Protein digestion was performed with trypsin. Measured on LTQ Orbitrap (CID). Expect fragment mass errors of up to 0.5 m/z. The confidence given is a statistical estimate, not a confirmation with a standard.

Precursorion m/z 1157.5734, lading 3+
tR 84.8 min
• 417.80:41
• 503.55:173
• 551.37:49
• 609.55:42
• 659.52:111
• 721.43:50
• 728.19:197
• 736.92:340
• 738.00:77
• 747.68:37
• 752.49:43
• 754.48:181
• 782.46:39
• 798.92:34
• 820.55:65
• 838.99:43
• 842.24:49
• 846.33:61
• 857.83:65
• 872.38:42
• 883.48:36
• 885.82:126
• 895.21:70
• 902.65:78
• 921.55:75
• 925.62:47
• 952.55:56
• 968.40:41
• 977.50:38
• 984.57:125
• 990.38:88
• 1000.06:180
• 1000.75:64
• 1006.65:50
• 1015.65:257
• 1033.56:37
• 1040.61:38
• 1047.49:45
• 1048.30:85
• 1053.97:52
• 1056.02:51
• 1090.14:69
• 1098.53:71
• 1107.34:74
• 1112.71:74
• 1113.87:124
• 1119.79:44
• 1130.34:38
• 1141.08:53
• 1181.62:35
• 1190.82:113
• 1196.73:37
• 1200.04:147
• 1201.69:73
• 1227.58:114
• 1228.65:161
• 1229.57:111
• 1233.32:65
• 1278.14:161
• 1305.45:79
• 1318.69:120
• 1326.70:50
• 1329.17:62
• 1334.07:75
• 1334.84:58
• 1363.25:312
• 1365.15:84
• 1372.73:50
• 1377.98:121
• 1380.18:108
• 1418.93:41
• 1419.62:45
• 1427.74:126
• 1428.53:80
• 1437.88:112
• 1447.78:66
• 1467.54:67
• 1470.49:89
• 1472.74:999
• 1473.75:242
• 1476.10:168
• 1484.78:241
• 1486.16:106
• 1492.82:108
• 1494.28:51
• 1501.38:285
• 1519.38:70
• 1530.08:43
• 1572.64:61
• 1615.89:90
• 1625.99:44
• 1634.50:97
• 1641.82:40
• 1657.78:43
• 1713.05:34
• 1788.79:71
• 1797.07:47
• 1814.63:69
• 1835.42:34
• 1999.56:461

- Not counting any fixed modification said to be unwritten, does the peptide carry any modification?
  Nope.

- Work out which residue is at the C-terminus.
  That is lysine (K).

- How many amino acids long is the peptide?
  33 amino acid residues.

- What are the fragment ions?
  y11	1190.82
y12 +Q	1318.69
y14 +PG	1472.74
y14^2+	736.92
y16^2+ +PI	842.24
y17 +N	1797.07
y20^2+ +AKD	1056.02
y21^2+ +D	1113.87
y23^2+ +TE	1228.65
y24^2+ +V	1278.14
y26^2+ +GL	1363.25
y27^2+ +E	1427.74
y28^2+ +F	1501.38
b10	1015.65
b17^2+	895.21
b19^2+ +PI	1000.06
b22^2+ +PGQ	1141.08
b26^2+	1377.98
b28^2+ +TI	1484.78
b31^2+ +SPD	1634.50
b28-H2O^2+	1476.10
y14 isotope	1473.75

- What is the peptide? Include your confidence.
  IAGDIFEGLVTEDAKDNPIPGQAESWTISPDGK (99%)

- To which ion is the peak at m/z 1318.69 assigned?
  That peak, m/z 1318.69, is y12: the last 12 residues (QAESWTISPDGK), charge 1+.

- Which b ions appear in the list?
  b10, b17, b19, b22, b26, b28 and b31.

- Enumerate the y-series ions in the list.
  y11, y12, y14, y16, y17, y20, y21, y23, y24, y26, y27 and y28.

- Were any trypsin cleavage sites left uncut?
  1 altogether: after K15.